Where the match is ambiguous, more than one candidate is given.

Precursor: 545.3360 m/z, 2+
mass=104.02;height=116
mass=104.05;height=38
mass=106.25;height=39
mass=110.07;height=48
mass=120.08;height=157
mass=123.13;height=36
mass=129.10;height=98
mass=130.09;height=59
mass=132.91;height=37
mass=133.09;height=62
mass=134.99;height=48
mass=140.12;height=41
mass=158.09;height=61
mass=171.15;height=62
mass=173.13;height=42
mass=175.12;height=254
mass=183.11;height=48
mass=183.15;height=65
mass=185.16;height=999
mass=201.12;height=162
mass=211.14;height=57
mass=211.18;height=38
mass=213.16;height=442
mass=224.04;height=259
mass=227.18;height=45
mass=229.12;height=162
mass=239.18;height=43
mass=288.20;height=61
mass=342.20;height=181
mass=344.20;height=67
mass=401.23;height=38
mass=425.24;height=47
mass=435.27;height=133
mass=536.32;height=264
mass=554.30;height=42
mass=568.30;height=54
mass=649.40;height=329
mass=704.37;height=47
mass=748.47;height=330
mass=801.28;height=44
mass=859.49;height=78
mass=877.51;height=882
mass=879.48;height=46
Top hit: LVEVLTFLR [very high, 99%]
Calculated mass: 1088.6594 Da
Share of listed intensity explained: 73%
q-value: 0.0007
Neutral mass: 1088.657 Da
Peak annotations:
185.16: a2
877.51: y7
213.16: b2
748.47: y6
649.40: y5
536.32: y4
175.12: y1
342.20: b3
201.12: int. VE-CO
229.12: int. VE
120.08: Imm-F
435.27: y3
859.49: y7-H2O
288.20: y2
158.09: y1-NH3

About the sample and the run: Protein cleavage by trypsin. Instrument = Q Exactive HF.